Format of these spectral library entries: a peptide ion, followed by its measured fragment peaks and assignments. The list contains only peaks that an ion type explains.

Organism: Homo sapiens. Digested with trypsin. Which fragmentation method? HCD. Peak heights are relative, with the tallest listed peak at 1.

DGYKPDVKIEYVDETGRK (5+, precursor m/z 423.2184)
804.419	0.138 <y7>
757.354	0.164 <b7-H2O>
705.352	1.000 <y6>
687.343	0.135 <y6-H2O>
605.310	0.273 <y10²⁺>
590.332	0.383 <y5>
561.266	0.158 <b5>
550.292	0.311 <y14³⁺>
548.768	0.152 <y9²⁺>
479.931	0.159 <y12³⁺ isotope>
479.596	0.142 <y12³⁺>
461.284	0.825 <y4>
446.574	0.126 <y11³⁺>
440.249	0.148 <int(KPDV)>
402.712	0.319 <y7²⁺>
360.237	0.313 <y3>
353.180	0.646 <y6²⁺>
341.181	0.148 <int(KPD)>
312.155	0.147 <int(PDV)>
295.666	0.151 <y5²⁺>
286.662	0.351 <y5-H2O²⁺>
231.145	0.230 <y4²⁺>
147.113	0.156 <y1>
Confidence: 99%